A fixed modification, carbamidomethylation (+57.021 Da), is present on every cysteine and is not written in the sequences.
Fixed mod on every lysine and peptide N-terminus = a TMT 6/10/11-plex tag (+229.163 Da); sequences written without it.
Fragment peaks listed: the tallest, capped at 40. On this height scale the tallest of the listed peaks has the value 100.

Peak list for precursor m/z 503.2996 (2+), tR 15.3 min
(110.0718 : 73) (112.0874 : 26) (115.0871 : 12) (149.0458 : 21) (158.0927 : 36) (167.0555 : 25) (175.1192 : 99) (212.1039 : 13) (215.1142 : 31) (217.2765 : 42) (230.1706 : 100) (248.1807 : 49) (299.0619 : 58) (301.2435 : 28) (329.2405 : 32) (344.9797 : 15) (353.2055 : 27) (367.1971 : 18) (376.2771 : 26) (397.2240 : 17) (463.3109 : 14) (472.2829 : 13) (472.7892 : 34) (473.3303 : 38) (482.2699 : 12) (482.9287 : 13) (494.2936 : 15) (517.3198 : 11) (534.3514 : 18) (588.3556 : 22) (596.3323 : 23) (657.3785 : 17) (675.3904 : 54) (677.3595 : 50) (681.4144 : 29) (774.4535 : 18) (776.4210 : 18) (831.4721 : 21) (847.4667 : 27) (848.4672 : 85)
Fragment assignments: 230.17 (whole tag); 175.12 (y1); 675.39 (b5); 677.36 (y7); 158.09 (y1-NH3); 329.24 (b1); 215.11 (y2-NH3); 301.24 (a1); 112.09 (immonium R-NH3); 588.36 (b4); 831.47 (b7); 774.45 (b6); 657.38 (b5-H2O); 494.29 (p-H2O²⁺); 517.32 (b3)
Plausible peptides: {"VSTASVGR": 0.75, "VTSSAVGR": 0.20}
The evidence is split between these peptides.
Measured neutral mass: 1004.585 Da

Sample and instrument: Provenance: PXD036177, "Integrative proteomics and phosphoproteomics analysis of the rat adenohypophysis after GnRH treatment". The sample is from Rattus norvegicus. The proteins underwent trypsin digestion. Setup: Q Exactive HF, HCD.